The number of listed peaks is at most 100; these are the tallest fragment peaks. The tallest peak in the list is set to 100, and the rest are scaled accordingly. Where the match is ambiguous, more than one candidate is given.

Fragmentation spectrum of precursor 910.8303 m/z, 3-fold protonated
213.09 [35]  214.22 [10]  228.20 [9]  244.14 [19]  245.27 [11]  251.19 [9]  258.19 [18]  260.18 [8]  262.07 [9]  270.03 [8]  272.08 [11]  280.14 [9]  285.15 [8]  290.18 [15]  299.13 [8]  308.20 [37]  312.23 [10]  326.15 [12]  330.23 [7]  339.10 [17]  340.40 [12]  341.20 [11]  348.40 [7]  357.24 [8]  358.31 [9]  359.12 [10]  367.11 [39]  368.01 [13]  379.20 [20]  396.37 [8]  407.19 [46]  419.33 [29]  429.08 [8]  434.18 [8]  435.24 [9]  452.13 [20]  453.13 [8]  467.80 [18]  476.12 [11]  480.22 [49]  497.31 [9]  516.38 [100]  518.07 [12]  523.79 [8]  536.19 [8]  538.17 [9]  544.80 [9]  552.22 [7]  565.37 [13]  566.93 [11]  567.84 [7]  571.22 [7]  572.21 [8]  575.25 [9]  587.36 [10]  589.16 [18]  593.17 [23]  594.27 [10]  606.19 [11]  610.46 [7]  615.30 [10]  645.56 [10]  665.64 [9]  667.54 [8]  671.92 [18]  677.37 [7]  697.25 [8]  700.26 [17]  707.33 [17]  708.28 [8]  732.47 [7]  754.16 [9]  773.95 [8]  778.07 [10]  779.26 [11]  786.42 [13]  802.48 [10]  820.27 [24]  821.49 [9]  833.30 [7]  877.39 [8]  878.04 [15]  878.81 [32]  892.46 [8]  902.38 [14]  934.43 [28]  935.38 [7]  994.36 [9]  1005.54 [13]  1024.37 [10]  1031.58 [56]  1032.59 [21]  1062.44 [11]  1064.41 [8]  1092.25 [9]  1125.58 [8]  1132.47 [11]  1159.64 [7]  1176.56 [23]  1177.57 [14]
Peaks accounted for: 359.12 -> y3+ | 587.36 -> y5+ | 700.26 -> y6+ | 419.33 -> y7++ | 934.43 -> y8+ | 1031.58 -> y9+ | 516.38 -> y9++ | 1132.47 -> y10+ | 566.93 -> y10++ | 615.30 -> y11++ | 778.07 -> y14++ | 367.11 -> b4+ | 480.22 -> b5+ | 707.33 -> b7+ | 877.39 -> b9+ | 1005.54 -> b10+ | 1062.44 -> b11+ | 1176.56 -> b12+ | 575.25 -> b6-H2O+ | 339.10 -> a4+ | 368.01 -> b4+ iso1 | 708.28 -> b7+ iso1 | 935.38 -> y8+ iso1 | 1032.59 -> y9+ iso1 | 1177.57 -> b12+ iso1
Peptide matches:
#1 TGAHIINLGQGNPDLPTPPHIVEALR | 99%
Chemical formula: C121H196N36O36
Error: +2.8 ppm
Cleavages seen: 15 of 25
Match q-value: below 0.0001
Organism: Bacillus subtilis
Order not fixed by the main ion series: T1-H4, I6-N7, L8-G9, P13-L15, V22-E23, A24-R26

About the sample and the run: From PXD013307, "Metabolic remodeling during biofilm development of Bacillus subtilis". The sample originates from Bacillus subtilis subsp. subtilis NCIB 3610 = ATCC 6051 = DSM 10. The sample: strain: NCIB 3610; material: pellicle biofilm cells; time: 28 h. Peptides were produced with trypsin as the protease. Fragmentation method: HCD. Fragments were measured at unit resolution, so match them within 0.5 m/z.